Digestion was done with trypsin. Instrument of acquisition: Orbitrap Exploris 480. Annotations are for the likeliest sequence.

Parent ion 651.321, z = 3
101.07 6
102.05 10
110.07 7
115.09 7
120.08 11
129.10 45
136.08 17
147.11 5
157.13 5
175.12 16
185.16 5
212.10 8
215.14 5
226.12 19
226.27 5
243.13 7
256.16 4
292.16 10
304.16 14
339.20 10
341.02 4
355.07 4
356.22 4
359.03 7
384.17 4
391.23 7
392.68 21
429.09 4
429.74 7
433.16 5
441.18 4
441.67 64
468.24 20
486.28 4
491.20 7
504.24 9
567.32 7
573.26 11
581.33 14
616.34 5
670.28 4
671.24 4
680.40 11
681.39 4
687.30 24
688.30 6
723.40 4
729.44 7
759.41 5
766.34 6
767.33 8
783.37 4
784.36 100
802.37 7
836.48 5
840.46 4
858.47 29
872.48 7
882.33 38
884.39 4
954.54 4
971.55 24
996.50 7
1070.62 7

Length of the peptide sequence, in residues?
The peptide is 16 residues long.

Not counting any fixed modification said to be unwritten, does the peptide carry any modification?
Yes. Mods: phosphorylation on S12.

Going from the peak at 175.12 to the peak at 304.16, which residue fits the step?
The separation is 129.04, consistent with glutamate (E) at residue mass 129.04.

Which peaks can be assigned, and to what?
101.07 -> imm. Q, 102.05 -> imm. E, 136.08 -> imm. Y, 175.12 -> y(1), 212.10 -> int. PN, 215.14 -> int. LE-CO, 226.12 -> int. PQ, 243.13 -> int. LE, 292.16 -> b(2), 304.16 -> y(2), 339.20 -> int. PQL, 356.22 -> int. LEI, 391.23 -> b(3), 392.68 -> y(7)-H3PO4^2+, 429.74 -> b(7)^2+, 433.16 -> y(7)-NH3^2+, 441.67 -> y(7)^2+, 468.24 -> int. PQLE, 486.28 -> b(8)^2+, 491.20 -> y(8)^2+, 504.24 -> y(4), 573.26 -> y(5)-H3PO4, 581.33 -> int. PQLEI, 616.34 -> b(5), 671.24 -> y(5), 680.40 -> int. PQLEIV, 687.30 -> y(6)-H3PO4, 729.44 -> b(6), 784.36 -> y(7)-H3PO4, 840.46 -> b(7)-H2O, 858.47 -> b(7), 882.33 -> y(7), 954.54 -> b(8)-NH3, 971.55 -> b(8), 996.50 -> y(9)-H3PO4, 1070.62 -> b(9)

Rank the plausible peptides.
YKVPQLEIVPNS[+79.9663]AEER
Reliability: 98%

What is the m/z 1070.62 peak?
The peak at m/z 1070.62 belongs to b(9), i.e. the first 9 residues (YKVPQLEIV), charge 1+.